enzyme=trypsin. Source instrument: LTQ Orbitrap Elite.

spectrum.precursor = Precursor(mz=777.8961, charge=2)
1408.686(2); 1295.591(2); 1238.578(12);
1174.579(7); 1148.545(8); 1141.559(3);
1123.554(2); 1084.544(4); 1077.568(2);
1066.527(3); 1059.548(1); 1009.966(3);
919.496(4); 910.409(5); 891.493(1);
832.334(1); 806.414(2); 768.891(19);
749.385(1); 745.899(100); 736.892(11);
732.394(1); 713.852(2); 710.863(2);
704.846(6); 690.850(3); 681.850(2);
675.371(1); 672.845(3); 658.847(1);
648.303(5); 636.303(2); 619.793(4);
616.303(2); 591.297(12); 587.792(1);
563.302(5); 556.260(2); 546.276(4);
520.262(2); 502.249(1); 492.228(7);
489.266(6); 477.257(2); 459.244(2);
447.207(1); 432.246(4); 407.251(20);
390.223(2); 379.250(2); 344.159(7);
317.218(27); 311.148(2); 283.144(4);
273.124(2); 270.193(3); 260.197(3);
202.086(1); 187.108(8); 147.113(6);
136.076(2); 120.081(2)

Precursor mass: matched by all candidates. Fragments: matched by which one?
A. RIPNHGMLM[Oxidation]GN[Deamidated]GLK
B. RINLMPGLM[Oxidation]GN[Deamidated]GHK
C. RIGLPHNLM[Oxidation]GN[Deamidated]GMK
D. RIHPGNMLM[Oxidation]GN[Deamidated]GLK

D fits best.

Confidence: confident, 99%
Matched peaks: 147.113 y1, 260.197 y2, 270.193 b2, 317.218 y3, 390.223 b3-NH3, 407.251 b3, 432.246 y4, 489.266 y5, 619.793 b11^2, 636.303 y6, 648.303 b12^2, 675.371 b6, 704.846 b13^2, 745.899 prec-CH4SO^2, 749.385 y7, 768.891 prec-H2O^2, 806.414 b7, 891.493 a8, 919.496 b8, 1059.548 b10-CH4SO, 1066.527 b9, 1084.544 y11-CH4SO, 1123.554 b10, 1148.545 y11, 1174.579 b11-CH4SO, 1238.578 b11, 1295.591 b12, 1408.686 b13